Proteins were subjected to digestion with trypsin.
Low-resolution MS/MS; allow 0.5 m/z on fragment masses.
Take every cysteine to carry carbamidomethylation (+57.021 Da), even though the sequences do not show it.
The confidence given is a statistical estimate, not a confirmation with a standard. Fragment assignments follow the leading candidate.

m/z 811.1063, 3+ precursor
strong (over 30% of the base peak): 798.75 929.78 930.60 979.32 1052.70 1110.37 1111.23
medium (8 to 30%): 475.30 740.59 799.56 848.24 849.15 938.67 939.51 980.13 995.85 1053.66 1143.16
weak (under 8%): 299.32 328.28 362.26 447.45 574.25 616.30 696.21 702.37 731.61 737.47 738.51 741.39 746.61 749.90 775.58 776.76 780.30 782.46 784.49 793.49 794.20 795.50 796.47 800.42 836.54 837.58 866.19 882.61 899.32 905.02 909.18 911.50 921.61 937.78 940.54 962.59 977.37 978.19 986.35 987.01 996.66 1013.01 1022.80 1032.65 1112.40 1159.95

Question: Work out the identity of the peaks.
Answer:
ion	m/z
y6	782.46
y8	1032.65
y13++	798.75
y14++	848.24
y15++	929.78
y16++	979.32
y17++	1052.70
y18++	1110.37
y18+++	740.59
b3	328.28
b4	475.30
b5	574.25
b6	737.47
b7	836.54
b19++	1143.16
b6 isotope	738.51

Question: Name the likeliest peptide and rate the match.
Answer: IVDFVYVPSHIEHILFEVFK
Confidence in the match: high, 99%
Runners-up: nothing close

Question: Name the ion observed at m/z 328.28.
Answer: Identity of m/z 328.28: b3 - the first 3 residues (IVD), charge 1+.

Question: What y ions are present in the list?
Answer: y6, y8, y13, y14, y15, y16, y17 and y18.

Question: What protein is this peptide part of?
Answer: Protein-serine/threonine kinase (CGI_10016563, K1RCH3), residues 230 to 249; the same sequence is also encoded elsewhere (other genes: 3).

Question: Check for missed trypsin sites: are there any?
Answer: No missed sites.